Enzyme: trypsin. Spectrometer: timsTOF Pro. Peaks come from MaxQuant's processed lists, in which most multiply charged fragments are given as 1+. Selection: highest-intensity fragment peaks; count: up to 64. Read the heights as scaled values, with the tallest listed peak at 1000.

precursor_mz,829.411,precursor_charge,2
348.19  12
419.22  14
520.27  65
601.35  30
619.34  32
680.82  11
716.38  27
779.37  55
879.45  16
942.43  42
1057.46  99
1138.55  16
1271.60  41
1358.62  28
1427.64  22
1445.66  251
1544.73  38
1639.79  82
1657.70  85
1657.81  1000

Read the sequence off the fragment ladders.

A precursor at m/z 829.411 with charge 2+ means a neutral mass of 1656.807 Da.

Starting from water plus a proton (19.018), the y series reads from the C-terminus:
y ion 348.19: +329.17 = unidentified residues
y ion 419.22: +71.03 = A
y ion 520.27: +101.05 = T
y ion 619.34: +99.07 = V
y ion 779.37: +160.03 = C(+57.02)
y ion 942.43: +163.06 = Y
y ion 1057.46: +115.03 = D
y ion 1271.60: +214.14 = a gap consistent with L/I + T
y ion 1358.62: +87.02 = S
y ion 1445.66: +87.04 = S
y ion 1544.73: +99.07 = V
Delta (MH+ - last y): 113.08 = L/I

We read the b series from the N-terminus, starting from a proton (1.007):
b ion 601.35: +600.34 = unidentified residues
b ion 716.38: +115.03 = D
b ion 879.45: +163.07 = Y
b ion 1138.55: +259.10 = a gap consistent with C(+57.02) + V, or M + Q

These steps get as far as LVSS<gap 214.14>DYC[Carbamidomethyl]VTA<gap 329.17>, leaving the gaps open. L stands for leucine or isoleucine, which have the same mass.

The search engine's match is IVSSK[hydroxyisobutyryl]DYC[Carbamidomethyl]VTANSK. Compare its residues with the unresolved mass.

- K[hydroxyisobutyryl]: calculated 214.132, observed 214.14
- NSK: calculated 329.170, observed 329.17
The peptide's calculated mass is 1656.803 Da.

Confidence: 0.90
Assigned peaks: 1657.81 parent | 1445.66 y12 | 1057.46 y9 | 520.27 y5 | 779.37 y7 | 942.43 y8 | 1271.60 y10 | 1544.73 y13 | 619.34 y6 | 601.35 b5 | 1358.62 y11 | 716.38 b6 | 1427.64 y12-H2O | 879.45 b7 | 1138.55 b9 | 419.22 y4 | 348.19 y3